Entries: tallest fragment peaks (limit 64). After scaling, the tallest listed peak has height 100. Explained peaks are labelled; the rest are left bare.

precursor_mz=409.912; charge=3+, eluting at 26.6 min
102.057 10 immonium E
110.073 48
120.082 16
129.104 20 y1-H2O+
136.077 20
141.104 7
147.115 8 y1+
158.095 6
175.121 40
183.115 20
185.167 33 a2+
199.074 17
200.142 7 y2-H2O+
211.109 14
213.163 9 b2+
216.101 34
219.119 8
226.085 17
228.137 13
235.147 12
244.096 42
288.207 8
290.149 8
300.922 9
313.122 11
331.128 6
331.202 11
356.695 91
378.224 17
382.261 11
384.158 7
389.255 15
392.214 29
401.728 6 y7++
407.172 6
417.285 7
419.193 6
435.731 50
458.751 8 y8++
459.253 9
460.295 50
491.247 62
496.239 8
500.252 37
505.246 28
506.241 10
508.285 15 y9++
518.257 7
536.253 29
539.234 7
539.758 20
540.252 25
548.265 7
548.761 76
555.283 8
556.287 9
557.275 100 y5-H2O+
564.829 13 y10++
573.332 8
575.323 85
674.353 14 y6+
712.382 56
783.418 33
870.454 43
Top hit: VLVNKVENNAK
Posterior probability: 90%
Competing matches: none found
Modified residues: none; Chemical formula: C53H94N16O17; Cleavages seen: 6 of 10; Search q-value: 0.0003; Order taken from the database: V6-A10
Another precursor seems to contribute: INESAHDATLR (3+), giving 175.121 [y1+]; 228.137 [b2+]; 288.207 [y2+]; 389.255 [y3+]; 460.295 [y4+]; 575.323 [y5+]; 712.382 [y6+]; 783.418 [y7+]; 870.454 [y8+]

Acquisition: Protease: trypsin. Run on Q Exactive HF-X, fragmented with HCD.